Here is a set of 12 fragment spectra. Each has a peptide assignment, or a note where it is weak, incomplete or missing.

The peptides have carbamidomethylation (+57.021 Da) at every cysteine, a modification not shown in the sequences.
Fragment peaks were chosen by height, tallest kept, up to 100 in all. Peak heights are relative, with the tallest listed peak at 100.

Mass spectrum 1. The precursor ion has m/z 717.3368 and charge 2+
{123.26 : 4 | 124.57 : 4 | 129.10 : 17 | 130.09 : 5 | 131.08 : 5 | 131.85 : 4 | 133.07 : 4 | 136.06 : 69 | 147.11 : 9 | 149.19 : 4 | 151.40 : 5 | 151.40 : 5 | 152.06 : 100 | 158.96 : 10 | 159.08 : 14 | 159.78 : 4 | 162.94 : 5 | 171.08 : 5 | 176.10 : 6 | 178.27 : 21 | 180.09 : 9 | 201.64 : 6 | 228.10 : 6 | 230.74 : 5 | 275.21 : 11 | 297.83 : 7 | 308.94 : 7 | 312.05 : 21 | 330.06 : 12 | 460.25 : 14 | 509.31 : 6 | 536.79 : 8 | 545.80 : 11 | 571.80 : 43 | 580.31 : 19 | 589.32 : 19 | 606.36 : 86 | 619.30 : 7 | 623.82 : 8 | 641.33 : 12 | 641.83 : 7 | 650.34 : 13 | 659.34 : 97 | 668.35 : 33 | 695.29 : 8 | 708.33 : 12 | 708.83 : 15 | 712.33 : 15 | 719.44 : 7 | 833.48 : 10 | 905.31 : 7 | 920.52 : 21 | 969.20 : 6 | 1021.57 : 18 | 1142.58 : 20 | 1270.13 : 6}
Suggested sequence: ASSS[Phospho]TSNLPSFKK - likely / ASS[Phospho]STSNLPSFKK - long shot
Matched peaks under the best match: y1-H2O (129.10), y1-NH3 (130.09), a2 (131.08), y1 (147.11), b2 (159.08), b3-H2O (228.10), y2 (275.21), PSFK internal (460.25), y4 (509.31), y10-H3PO4^2 (545.80), y5 (606.36), precursor-H3PO4^2 (668.35), precursor-H2O^2 (708.33), precursor-NH3^2 (708.83), y6 (719.44), y7 (833.48), y8 (920.52), y9 (1021.57)

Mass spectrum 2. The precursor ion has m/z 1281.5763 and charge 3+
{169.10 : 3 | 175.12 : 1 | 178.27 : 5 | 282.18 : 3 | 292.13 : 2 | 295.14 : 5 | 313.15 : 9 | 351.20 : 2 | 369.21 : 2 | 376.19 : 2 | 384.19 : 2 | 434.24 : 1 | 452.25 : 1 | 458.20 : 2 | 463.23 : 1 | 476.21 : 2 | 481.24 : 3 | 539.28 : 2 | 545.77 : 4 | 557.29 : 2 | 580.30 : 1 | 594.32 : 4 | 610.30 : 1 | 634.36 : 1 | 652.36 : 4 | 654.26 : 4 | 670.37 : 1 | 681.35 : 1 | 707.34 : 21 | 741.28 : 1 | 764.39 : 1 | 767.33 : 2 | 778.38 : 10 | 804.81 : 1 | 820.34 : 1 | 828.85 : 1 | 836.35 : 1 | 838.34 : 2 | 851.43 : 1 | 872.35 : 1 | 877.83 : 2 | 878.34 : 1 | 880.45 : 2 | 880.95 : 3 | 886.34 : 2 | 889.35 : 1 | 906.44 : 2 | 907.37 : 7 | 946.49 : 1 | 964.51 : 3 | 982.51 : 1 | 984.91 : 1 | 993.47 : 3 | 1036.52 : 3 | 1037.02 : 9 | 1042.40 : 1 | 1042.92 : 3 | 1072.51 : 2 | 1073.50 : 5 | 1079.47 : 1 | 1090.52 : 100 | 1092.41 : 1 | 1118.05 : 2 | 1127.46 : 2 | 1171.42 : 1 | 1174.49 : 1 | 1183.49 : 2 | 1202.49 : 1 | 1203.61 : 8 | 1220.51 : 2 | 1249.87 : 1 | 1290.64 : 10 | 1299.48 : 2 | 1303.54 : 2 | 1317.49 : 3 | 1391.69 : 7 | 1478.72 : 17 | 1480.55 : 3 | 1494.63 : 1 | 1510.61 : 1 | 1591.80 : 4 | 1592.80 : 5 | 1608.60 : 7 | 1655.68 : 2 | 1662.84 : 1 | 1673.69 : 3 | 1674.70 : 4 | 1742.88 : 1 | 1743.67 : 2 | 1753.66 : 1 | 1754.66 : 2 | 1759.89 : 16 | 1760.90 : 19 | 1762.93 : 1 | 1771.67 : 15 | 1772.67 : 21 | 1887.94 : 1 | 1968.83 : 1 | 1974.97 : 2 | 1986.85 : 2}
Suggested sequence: WTNDHPSS[Phospho]PSQYQYPSQPALSTSIPSQAPSFSNR - very likely
Elemental formula: C165H241N46O59P
Matched peaks: PA internal (169.10), y1 (175.12), PAL internal (282.18), QY internal (292.13), PSQ-H2O internal (295.14), PSQ internal (313.15), PALS internal (369.21), y3 (376.19), SQPA internal (384.19), PSQY internal (476.21), PSQPA internal (481.24), y10^2 (545.77), PALSTS internal (557.29), PSQPAL internal (594.32), y5 (610.30), b5 (654.26), y6 (707.34), PSQYQY internal (767.33), y7 (778.38), b13^2 (804.81), b7-H2O (820.34), b7 (838.34), b14-NH3^2 (877.83), b14-NH3^2 iso1 (878.34), y17^2 (880.45), y17^2 iso1 (880.95), b14^2 (886.34), y8 (906.44), b8-H3PO4 (907.37), y9 (993.47), y20^2 (1036.52), b17^2 (1042.40), y10-H2O (1072.51), y10-NH3 (1073.50), y10 (1090.52), y21^2 (1118.05), b10-H2O (1171.42), b20-NH3^2 (1174.49), y11 (1203.61), y12 (1290.64), b11-H2O (1299.48), b11 (1317.49), y13 (1391.69), y14 (1478.72), b12 (1480.55), y15 (1591.80), y15 iso1 (1592.80), b13 (1608.60), y16 (1662.84), b14-H3PO4 (1673.69), b14-H3PO4 iso1 (1674.70), y17-NH3 (1742.88), a14 (1743.67), b14-H2O (1753.66), b14-H2O iso1 (1754.66), y17 (1759.89), y17 iso1 (1760.90), b14 (1771.67), b14 iso1 (1772.67), y18 (1887.94), y19 (1974.97)

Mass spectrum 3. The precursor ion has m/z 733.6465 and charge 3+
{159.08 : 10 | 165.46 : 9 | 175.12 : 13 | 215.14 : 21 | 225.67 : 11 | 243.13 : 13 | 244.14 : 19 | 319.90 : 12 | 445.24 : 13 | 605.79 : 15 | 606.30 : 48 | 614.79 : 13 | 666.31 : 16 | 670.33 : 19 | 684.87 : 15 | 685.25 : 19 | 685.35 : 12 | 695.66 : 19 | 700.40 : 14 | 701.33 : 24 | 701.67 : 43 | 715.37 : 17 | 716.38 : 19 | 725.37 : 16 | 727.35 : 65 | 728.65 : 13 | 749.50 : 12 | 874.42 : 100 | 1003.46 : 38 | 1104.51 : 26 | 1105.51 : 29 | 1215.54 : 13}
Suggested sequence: not identified

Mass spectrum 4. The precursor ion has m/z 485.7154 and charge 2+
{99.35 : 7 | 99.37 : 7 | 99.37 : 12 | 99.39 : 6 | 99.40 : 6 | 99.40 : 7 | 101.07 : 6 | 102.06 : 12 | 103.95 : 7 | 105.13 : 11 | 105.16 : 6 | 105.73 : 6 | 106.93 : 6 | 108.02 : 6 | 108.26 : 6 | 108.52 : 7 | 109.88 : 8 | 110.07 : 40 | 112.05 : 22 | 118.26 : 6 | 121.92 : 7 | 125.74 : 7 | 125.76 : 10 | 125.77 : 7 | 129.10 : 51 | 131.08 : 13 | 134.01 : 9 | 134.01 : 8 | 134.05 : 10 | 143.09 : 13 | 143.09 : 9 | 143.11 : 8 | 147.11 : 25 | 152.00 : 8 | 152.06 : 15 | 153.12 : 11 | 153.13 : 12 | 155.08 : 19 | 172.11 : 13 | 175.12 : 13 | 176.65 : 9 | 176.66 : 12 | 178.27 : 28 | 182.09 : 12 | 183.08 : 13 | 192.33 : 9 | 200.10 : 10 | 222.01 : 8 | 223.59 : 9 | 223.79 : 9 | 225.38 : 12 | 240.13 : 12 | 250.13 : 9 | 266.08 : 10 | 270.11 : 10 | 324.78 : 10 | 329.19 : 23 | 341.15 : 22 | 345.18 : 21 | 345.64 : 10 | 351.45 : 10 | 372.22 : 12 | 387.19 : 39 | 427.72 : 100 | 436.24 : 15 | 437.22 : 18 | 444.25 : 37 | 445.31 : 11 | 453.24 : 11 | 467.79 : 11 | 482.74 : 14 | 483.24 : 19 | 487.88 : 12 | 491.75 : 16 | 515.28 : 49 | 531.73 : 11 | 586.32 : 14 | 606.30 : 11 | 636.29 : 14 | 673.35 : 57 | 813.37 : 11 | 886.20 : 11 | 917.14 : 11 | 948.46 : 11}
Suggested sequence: QASAAVS[Phospho]EK - near certain
Elemental formula: C36H64N11O18P
Matched peaks: a1 (101.07), imm. E (102.06), y1-H2O (129.10), y1 (147.11), a2 (172.11), b2-H2O (182.09), b2-NH3 (183.08), b2 (200.10), b3-NH3 (270.11), b4-NH3 (341.15), y3-H3PO4 (345.18), y4-H3PO4 (444.25), y5-H3PO4 (515.28), y6-H3PO4 (586.32), y7-H3PO4 (673.35)

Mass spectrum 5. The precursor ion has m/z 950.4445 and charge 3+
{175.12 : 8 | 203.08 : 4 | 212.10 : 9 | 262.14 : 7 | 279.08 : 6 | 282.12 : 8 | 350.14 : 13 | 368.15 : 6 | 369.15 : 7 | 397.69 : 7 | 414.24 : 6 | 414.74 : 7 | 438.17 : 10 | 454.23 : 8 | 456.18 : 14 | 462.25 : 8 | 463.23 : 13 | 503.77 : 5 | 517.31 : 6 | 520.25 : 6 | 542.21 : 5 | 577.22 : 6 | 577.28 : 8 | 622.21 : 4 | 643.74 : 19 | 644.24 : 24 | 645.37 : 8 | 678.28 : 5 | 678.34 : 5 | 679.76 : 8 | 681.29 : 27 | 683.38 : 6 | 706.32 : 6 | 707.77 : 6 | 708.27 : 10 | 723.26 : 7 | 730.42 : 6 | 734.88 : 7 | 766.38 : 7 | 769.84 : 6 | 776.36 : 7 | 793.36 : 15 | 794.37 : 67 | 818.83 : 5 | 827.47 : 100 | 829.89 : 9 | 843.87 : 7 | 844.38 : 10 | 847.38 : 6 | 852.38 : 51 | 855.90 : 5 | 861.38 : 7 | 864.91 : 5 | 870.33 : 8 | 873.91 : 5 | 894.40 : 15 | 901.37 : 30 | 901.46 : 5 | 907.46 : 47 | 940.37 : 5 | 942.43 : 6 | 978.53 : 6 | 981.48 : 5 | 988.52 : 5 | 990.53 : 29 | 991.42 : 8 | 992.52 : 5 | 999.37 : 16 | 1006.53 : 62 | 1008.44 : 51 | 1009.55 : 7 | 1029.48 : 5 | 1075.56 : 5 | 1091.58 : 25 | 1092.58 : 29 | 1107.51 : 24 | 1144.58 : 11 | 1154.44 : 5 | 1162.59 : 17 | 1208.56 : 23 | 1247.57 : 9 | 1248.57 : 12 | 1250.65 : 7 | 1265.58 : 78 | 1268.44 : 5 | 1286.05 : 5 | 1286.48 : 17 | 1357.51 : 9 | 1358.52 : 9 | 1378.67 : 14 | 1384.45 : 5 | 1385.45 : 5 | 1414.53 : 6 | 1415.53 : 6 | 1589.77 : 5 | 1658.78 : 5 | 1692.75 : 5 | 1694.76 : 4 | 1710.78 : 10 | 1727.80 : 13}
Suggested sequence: SGHSSPGAIIVSS[Phospho]PNLGTVNTSEDSLDK - very likely
Elemental formula: C115H190N33O49P
Matched peaks: PN internal (212.10), y2 (262.14), b3 (282.12), b4 (369.15), b9^2 (397.69), b5-H2O (438.17), b10^2 (454.23), b5 (456.18), y4 (462.25), b11^2 (503.77), y5 (577.28), b8 (681.29), y6 (706.32), a9 (766.38), b9-H2O (776.36), y7 (793.36), b9 (794.37), y16-H3PO4^2 (829.89), y8 (894.40), b10 (907.46), a11 (978.53), b11-H2O (988.52), y9-NH3 (991.42), b11 (1006.53), y9 (1008.44), b12-H2O (1075.56), y10 (1107.51), y11 (1208.56), y12-H2O (1247.57), y12-H2O iso1 (1248.57), y12 (1265.58), y13 (1378.67), y15 (1589.77), y16-H3PO4 (1658.78)

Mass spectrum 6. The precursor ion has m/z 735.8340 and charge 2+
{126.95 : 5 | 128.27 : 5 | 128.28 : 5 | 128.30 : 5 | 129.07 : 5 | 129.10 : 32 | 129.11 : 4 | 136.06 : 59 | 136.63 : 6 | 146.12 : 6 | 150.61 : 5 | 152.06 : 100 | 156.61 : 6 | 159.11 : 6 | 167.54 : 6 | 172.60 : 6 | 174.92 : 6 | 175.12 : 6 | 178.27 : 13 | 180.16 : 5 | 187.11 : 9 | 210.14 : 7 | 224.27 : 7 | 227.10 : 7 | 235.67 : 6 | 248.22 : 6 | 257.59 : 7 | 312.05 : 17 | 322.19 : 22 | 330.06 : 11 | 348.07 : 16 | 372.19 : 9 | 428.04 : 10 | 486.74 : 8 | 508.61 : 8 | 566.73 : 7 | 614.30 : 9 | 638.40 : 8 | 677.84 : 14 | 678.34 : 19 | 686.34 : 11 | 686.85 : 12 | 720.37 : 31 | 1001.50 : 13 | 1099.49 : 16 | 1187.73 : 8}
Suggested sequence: unidentified

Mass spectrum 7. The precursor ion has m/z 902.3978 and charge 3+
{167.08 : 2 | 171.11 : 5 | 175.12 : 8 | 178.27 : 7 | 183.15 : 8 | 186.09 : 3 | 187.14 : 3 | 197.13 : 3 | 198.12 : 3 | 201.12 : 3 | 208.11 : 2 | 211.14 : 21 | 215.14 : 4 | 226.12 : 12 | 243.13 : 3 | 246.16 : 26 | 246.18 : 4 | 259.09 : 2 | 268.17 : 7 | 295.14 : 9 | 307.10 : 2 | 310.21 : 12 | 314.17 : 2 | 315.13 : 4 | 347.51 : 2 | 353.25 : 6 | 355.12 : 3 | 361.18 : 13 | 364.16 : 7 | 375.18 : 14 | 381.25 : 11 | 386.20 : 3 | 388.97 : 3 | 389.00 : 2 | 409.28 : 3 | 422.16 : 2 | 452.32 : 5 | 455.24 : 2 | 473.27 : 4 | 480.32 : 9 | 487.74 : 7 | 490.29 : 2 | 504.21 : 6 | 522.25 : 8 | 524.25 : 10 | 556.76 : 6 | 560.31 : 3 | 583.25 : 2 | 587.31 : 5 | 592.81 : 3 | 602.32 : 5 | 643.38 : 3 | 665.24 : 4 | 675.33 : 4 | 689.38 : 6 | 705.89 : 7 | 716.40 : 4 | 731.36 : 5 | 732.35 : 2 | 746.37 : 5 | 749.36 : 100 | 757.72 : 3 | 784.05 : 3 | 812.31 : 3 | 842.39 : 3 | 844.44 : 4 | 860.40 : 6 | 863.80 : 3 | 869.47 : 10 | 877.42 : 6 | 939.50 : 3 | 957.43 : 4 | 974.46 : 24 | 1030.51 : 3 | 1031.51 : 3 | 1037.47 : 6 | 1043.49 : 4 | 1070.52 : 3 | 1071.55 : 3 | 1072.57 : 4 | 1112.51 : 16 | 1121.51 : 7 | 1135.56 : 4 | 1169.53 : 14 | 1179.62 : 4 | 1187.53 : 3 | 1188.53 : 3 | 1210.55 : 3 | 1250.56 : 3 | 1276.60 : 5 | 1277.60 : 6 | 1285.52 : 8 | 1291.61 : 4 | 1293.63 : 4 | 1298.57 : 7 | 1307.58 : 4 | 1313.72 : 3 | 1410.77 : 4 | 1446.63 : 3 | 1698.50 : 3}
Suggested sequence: VAPLVYEEENFEGSS[Phospho]PQPQYDAR - very likely
Elemental formula: C116H170N29O44P
Matched peaks: b2 (171.11), y1 (175.12), PL-CO internal (183.15), PQ-CO internal (198.12), PL internal (211.14), PQ internal (226.12), y2 (246.16), EE internal (259.09), b3 (268.17), PLV internal (310.21), a4 (353.25), y3 (361.18), y6^2 (375.18), b4 (381.25), YEE internal (422.16), a5 (452.32), PLVY internal (473.27), b5 (480.32), y8^2 (487.74), PQYD internal (504.21), y9-H3PO4^2 (522.25), y4 (524.25), PLVYE internal (602.32), b6 (643.38), PLVYEE internal (731.36), y6 (749.36), y7 (877.42), y8 (974.46), b9 (1030.51), b9 iso1 (1031.51), y9-H3PO4 (1043.49), y11 (1285.52), b11 (1291.61)

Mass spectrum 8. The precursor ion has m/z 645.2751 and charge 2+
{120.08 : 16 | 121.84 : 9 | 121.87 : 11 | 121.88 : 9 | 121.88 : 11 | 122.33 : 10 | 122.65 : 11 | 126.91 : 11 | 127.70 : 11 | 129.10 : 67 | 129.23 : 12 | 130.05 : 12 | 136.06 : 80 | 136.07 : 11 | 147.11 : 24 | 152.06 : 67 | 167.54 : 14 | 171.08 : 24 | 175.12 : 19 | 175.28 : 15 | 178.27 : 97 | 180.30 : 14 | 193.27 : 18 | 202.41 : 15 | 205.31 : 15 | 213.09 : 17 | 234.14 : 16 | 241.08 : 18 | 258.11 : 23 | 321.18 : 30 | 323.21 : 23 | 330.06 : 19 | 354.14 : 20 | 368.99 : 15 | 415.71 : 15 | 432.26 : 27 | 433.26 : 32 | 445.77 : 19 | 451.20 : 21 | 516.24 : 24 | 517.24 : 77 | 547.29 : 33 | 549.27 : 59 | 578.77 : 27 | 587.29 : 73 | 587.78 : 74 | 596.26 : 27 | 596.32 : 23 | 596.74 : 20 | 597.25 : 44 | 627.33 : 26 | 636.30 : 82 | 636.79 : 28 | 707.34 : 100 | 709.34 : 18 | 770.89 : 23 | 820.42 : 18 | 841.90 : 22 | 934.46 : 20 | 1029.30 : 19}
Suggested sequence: S[Phospho]TSNLASPMSSK - toss-up / ST[Phospho]SNLASPMSSK - long shot / STS[Phospho]NLASPMSSK - long shot
Matched peaks under the best match: y1-H2O (129.10), y1 (147.11), b2-H3PO4 (171.08), y2 (234.14), b3-H3PO4 (258.11), y3 (321.18), y5 (549.27), y6 (636.30), y7 (707.34), y8 (820.42), y9 (934.46)

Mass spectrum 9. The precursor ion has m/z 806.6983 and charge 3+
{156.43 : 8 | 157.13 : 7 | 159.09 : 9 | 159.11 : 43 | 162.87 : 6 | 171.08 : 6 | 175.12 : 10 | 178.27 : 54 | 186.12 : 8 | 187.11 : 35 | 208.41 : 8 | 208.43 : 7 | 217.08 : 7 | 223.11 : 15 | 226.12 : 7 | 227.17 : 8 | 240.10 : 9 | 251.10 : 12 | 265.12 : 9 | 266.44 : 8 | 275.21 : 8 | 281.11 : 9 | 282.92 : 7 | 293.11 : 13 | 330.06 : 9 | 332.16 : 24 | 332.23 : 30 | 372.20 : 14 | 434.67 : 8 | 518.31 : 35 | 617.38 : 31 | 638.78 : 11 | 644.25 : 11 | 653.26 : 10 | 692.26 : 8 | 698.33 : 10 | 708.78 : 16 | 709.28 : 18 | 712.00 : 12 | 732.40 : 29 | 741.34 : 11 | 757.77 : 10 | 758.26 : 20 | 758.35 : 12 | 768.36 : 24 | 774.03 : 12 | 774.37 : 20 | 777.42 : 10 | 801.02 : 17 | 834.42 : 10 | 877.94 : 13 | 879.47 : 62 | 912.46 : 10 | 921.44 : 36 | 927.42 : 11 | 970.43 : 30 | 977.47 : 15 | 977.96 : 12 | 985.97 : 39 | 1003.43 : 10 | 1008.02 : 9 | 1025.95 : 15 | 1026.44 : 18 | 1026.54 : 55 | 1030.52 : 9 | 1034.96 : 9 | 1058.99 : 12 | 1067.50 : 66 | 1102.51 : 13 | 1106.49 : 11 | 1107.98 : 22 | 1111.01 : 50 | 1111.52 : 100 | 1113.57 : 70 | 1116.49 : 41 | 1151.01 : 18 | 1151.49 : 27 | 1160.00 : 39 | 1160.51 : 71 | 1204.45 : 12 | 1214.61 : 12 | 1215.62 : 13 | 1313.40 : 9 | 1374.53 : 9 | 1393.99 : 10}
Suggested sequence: VSYESSRS[Phospho]NNTSFFDVWGKK - toss-up / VSYESS[Phospho]RSNNTSFFDVWGKK - long shot
Matched peaks under the best match: imm. W (159.09), a2 (159.11), GK internal (186.12), b2 (187.11), ES internal (217.08), SY-CO internal (223.11), SY internal (251.10), YE-CO internal (265.12), y2 (275.21), YE internal (293.11), b3-H2O (332.16), y3 (332.23), WGK internal (372.20), y4 (518.31), y5 (617.38), b11-H2O^2 (644.25), y6 (732.40), precursor-H3PO4^3 (774.03), precursor-H3PO4^3 iso1 (774.37), precursor-NH3^3 (801.02), y14-H3PO4^2 (834.42), y15-H3PO4^2 (877.94), y7 (879.47), y16-H3PO4^2 (921.44), y16^2 (970.43), y17-H3PO4^2 (985.97), y17-H2O^2 (1025.95), y17-NH3^2 (1026.44), y8 (1026.54), y17^2 (1034.96), y18-H3PO4^2 (1067.50), b10-H3PO4 (1106.49), y18-NH3^2 (1107.98), y19-H3PO4^2 (1111.01), y19-H3PO4^2 iso1 (1111.52), y9 (1113.57), y18^2 (1116.49), y19-H2O^2 (1151.01), y19-NH3^2 (1151.49), y19^2 (1160.00), y19^2 iso1 (1160.51), b10 (1204.45), y10 (1214.61), y10 iso1 (1215.62), b12-H2O (1374.53)

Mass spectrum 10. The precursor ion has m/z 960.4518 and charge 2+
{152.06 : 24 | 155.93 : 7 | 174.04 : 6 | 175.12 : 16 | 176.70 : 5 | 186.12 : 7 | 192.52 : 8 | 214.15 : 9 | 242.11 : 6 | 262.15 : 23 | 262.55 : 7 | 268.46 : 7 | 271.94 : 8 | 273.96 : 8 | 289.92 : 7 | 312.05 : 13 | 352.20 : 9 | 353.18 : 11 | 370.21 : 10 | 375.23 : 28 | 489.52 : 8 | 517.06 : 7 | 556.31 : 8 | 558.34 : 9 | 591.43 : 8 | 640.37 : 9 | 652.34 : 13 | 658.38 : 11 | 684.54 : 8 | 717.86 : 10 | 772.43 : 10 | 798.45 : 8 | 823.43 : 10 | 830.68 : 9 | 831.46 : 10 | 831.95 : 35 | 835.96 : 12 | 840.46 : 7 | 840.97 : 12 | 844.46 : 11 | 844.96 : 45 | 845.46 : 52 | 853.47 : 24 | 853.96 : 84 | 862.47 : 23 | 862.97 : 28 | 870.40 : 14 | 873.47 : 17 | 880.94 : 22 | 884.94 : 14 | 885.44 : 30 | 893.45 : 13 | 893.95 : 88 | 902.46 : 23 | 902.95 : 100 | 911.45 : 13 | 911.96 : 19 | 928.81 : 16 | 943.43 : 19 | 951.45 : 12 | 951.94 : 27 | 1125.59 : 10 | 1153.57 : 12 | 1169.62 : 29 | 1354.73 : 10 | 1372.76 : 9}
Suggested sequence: QLQGKNS[Phospho]LTNTS[Phospho]ILSR - likely / QLQGKNS[Phospho]LTNT[Phospho]SILSR - long shot
Matched peaks under the best match: y1 (175.12), a2 (214.15), y2 (262.15), b3-H2O (352.20), b3-NH3 (353.18), b3 (370.21), y3 (375.23), b6-NH3 (652.34), y6-H3PO4 (658.38), y7-H3PO4 (772.43), y7 (870.40), y8-H3PO4 (873.47), precursor-H2O^2 (951.45), precursor-NH3^2 (951.94), y10-H3PO4 (1153.57)

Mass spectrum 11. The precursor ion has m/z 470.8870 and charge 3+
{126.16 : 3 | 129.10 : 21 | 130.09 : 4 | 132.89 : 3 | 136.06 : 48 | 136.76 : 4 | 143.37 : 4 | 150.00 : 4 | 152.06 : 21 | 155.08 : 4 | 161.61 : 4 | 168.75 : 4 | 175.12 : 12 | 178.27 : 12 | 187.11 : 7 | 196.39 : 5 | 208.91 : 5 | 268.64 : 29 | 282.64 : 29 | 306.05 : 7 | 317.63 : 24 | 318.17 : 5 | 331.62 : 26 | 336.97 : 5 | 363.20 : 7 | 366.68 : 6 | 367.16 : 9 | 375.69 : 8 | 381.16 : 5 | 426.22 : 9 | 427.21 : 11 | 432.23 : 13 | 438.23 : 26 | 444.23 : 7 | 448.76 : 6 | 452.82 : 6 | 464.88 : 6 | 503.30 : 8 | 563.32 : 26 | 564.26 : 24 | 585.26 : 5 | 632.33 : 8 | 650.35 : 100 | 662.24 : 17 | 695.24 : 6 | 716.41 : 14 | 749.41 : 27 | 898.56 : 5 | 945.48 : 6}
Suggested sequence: RNS[Phospho]SHVSSLTSR - likely / RNSS[Phospho]HVSSLTSR - long shot
Matched peaks under the best match: y1 (175.12), VS internal (187.11), b5-H3PO4^2 (282.64), b5^2 (331.62), y3 (363.20), b7-H3PO4^2 (375.69), b6^2 (381.16), b4-H3PO4 (427.21), precursor-H3PO4^3 (438.23), precursor-H2O^3 (464.88), y5 (563.32), b5-H3PO4 (564.26), y6-H2O (632.33), y6 (650.35), b5 (662.24), y7 (749.41)

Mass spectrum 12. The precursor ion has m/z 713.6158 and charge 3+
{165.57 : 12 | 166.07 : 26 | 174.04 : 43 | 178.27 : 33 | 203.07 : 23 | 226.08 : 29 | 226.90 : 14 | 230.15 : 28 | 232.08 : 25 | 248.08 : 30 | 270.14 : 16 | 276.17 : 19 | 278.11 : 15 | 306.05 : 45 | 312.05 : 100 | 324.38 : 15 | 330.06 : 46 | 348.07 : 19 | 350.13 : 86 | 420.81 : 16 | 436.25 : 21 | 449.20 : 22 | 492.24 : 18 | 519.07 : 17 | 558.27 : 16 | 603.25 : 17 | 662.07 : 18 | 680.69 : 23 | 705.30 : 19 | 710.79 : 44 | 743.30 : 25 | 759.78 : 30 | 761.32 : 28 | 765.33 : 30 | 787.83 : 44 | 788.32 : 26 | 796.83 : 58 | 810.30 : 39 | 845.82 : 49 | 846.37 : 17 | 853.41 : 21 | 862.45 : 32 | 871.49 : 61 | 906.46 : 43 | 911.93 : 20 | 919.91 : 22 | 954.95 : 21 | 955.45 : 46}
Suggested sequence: unassigned

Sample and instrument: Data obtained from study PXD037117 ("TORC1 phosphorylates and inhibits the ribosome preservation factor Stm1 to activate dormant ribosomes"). Species in the dataset: Saccharomyces cerevisiae and Homo sapiens. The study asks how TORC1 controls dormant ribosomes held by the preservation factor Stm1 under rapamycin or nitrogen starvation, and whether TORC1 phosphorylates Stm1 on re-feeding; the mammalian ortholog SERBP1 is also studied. Measurements were performed with Orbitrap Fusion Lumos as the instrument.